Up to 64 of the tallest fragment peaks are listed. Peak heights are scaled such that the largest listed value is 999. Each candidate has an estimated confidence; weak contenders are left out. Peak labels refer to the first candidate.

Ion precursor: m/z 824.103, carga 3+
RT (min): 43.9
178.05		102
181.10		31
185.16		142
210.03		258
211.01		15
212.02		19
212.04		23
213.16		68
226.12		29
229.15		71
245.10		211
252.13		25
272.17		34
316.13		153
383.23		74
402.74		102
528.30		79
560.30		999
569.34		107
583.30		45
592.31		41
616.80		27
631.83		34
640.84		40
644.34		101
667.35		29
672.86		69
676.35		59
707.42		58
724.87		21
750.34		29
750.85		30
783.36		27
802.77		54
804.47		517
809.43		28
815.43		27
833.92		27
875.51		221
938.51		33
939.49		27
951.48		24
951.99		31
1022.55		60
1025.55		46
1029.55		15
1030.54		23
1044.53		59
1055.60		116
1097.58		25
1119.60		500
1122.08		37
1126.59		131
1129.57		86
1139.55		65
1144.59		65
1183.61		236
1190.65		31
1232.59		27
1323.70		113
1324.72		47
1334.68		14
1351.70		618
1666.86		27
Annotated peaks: 229.15 y_2 +PL, 383.23 y_4 +PG, 707.42 y_7 +PRA, 804.47 y_8 +P, 402.74 y_8(2+), 875.51 y_9 +A, 1022.55 y_10 +M[+15.9949], 1119.60 y_11 +P, 560.30 y_11(2+), 1190.65 y_12 +A, 644.34 y_13(2+) +P, 672.86 y_14(2+) +G, 951.48 y_20(2+), 1129.57 y_23(2+) +AER, 213.16 b_2 +IV, 569.34 b_5 +AER, 938.51 b_9, 1025.55 b_10 +S, 1126.59 b_11 +T, 1183.61 b_12 +G, 592.31 b_12(2+), 640.84 b_13(2+) +P, 1351.70 b_14 +A, 676.35 b_14(2+), 724.87 b_15(2+) +P, 833.92 b_17(2+) +M[+15.9949]A, 1044.53 b_21(2+), 1055.60 y_11-CH4SO, 528.30 y_11-CH4SO(2+), 1097.58 y_23-CH4SO(2+), 583.30 b_12-H2O(2+), 631.83 b_13-H2O(2+), 1334.68 b_14-NH3, 667.35 b_14-H2O(2+), 185.16 a_2, 1323.70 a_14, 802.77 precursor-CH4SO(3+), 226.12 int GPA, 245.10 int PM[+15.9949], 252.13 int PGP, 316.13 int APM[+15.9949], 951.99 y_20(2+) iso1
Sequences that fit: {"IVAERPGTNSTGPAPM[+15.9949]APPRAPGPL": "99%"}
Modifications: oxidation on M16
Chemical formula: C107H176N32O33S
Calculated monoisotopic mass: 2469.2798 Da
Share of listed intensity explained: 85%
Cleavages seen: 14 of 24
Protein match: Transcription intermediary factor 1-beta (TRIM28, Q13263)
Position in protein: 408-432
Measured neutral mass: 2469.287 Da
Order not shown by the fragments: I1-V2, A3-R5, P6-N9, P19-A21, P22-G23, P24-L25

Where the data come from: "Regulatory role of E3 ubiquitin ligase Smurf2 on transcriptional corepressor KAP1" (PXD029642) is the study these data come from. The sample is from Homo sapiens. HEK293T cells co-transfected (PEI); NP-40 lysis; anti-FLAG (or anti-MYC) immunoprecipitation; urea elution; LC-MS/MS on Q Exactive; Proteome Discoverer searches including GlyGly (ubiquitin remnant) and phospho modifications. Experimental condition: strain: HEK293T; material: cells; genotype: FLAG-KAP1 overexpression. Proteins were cut into peptides with trypsin. Data were collected with HCD fragmentation on Q Exactive.